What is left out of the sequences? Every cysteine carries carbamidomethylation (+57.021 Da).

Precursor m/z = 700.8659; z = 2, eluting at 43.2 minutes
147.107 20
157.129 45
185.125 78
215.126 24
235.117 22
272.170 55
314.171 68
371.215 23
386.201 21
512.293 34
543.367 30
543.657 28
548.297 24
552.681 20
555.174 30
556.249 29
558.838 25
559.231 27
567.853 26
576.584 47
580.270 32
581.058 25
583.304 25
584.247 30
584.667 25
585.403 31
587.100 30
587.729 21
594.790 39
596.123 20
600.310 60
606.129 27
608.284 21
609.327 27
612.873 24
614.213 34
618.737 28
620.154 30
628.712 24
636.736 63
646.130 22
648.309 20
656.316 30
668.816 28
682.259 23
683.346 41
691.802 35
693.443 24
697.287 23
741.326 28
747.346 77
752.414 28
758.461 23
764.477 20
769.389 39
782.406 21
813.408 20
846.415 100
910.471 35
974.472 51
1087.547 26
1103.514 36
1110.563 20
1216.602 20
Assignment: ALELQVM[+15.9949]GGDVPR
Confidence: 0.99
Modifications: oxidation on M7
Calculated mass: 1399.7130 Da
Error: +3.1 ppm
Share of listed intensity explained: 29%
Cleavages seen: 7 of 12
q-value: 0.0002
Taxon: Toxoplasma gondii
Neutral mass: 1399.717 Da
Labelled peaks:
185.13 → b2
272.17 → y2
314.17 → b3
600.31 → y6
683.35 → y7-CH4SO
747.35 → y7
846.42 → y8
910.47 → y9-CH4SO
974.47 → y9
1087.55 → y10
1216.60 → y11

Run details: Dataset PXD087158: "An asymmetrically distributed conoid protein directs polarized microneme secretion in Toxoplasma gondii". The analysed material came from Toxoplasma gondii ME49. Biotinylated proteins enriched on streptavidin magnetic beads, separated by SDS-PAGE, in-gel reduced, alkylated and trypsin-digested; peptides analysed by LC-MS/MS on Orbitrap Astral and Orbitrap Eclipse. Proteins were cut into peptides with trypsin.